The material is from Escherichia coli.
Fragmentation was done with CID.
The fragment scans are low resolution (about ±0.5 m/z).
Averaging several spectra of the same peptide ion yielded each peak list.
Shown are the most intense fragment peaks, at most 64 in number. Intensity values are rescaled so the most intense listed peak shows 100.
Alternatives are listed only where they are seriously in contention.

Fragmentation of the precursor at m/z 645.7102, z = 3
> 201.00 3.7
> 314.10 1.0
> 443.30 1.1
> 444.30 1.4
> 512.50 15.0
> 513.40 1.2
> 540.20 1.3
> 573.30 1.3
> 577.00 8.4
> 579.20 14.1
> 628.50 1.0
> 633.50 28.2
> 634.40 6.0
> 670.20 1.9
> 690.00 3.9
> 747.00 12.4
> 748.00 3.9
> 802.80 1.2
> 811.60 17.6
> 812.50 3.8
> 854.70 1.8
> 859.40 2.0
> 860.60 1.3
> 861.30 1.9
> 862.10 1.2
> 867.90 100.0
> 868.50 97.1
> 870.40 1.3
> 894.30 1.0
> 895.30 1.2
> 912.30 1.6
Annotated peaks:
201.00  b2
512.50  y10++
577.00  y11++
579.20  y16+++
633.50  y12++
690.00  y13++
747.00  y14++
811.60  y15++
867.90  y16++
Possible identities:
1. TVLENIIEGPVIVKGEPK (confidence 0.90)
Elemental formula: C88H151N21O27
Monoisotopic mass: 1934.1088 Da
Intensity explained: 60%
Cleavages seen: 7 of 17
Species: Escherichia coli
Stretches of unproven order: T1-V2, G9-K18